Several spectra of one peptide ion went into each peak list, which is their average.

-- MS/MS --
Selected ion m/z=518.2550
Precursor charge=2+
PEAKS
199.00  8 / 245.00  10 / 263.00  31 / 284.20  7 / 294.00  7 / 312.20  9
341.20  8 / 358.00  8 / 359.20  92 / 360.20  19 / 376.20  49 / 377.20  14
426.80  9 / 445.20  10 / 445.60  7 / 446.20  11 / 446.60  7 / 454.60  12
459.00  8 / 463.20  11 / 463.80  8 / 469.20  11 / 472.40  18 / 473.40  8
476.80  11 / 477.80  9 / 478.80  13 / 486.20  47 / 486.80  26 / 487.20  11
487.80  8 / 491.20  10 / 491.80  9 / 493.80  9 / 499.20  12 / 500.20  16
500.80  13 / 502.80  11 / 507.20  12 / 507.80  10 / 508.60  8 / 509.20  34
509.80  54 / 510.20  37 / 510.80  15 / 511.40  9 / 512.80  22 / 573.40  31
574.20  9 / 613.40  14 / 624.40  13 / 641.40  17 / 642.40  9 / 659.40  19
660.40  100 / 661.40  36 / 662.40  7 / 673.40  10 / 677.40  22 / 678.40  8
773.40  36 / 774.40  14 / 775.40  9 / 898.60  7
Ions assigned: y3 +PDK (359.20), y4 +L (472.40), y5 +T (573.40), y6 +S (660.40), y7 +L (773.40), b2 +M[+15.9949]D (263.00), b3 +L (376.20), b4 +S (463.20), b6 +TL (677.40), y3-H2O (341.20), b2-H2O (245.00), b4-H2O (445.20), b6-H2O (659.40), p-H2O++ (509.20), y3 iso1 (360.20), b3 iso1 (377.20), y6 iso1 (661.40), b6 iso1 (678.40)
Peptide: M[+15.9949]DLSTLPDK - 99%
Modifications: oxidation on M1 | Theoretical neutral mass: 1034.4954 Da | Cleavages seen: 5 of 8 | Stretches of unproven order: M1-D2, P7-K9

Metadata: Biological source: Danio rerio. Fragmented using CID. Fragment masses are of low resolution, good to about 0.5 m/z.